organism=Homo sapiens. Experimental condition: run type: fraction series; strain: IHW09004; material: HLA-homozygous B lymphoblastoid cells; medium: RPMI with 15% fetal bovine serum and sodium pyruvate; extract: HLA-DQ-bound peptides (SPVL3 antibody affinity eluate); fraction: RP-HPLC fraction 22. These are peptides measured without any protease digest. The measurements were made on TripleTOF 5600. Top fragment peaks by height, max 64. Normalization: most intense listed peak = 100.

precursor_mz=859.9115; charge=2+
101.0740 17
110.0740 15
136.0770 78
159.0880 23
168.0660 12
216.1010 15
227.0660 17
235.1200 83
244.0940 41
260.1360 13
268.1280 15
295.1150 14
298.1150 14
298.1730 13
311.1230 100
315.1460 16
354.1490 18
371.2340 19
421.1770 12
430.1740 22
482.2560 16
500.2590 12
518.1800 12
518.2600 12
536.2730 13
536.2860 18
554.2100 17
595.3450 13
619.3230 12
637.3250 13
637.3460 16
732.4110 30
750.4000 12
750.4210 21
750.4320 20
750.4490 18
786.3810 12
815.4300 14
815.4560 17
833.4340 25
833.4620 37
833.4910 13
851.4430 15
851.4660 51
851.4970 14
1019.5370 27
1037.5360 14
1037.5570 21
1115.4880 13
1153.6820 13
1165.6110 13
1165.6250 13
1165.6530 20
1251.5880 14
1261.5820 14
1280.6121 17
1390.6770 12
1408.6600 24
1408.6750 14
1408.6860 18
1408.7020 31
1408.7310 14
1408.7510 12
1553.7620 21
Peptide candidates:
1. HPSTLTLTWQDQYE: confident, 99%
Mods: none; Formula: C77H111N19O26; Calculated mass: 1717.7948 Da; Mass error: +8.0 ppm; Explained intensity: 52%; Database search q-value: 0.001; Protein's organism: Homo sapiens; Measured neutral mass: 1717.808 Da; Stretches of unproven order: H1-P2, S3-L5
Assigned peaks: H immonium 110.0740; Y immonium 136.0770; b(2) 235.1200; internal QD 244.0940; y(2) 311.1230; internal WQ 315.1460; y(3)-H2O 421.1770; internal WQD 430.1740; b(5) 536.2860; y(4) 554.2100; b(6)-H2O 619.3230; b(6) 637.3250; b(7)-H2O 732.4110; b(7) 750.4210; b(13)^2 786.3810; b(8)-H2O 833.4620; b(8) 851.4660; b(9)-H2O 1019.5370; b(9) 1037.5360; b(10) 1165.6110; b(11) 1280.6121; b(12)-H2O 1390.6770; b(12) 1408.6860; b(13)-H2O 1553.7620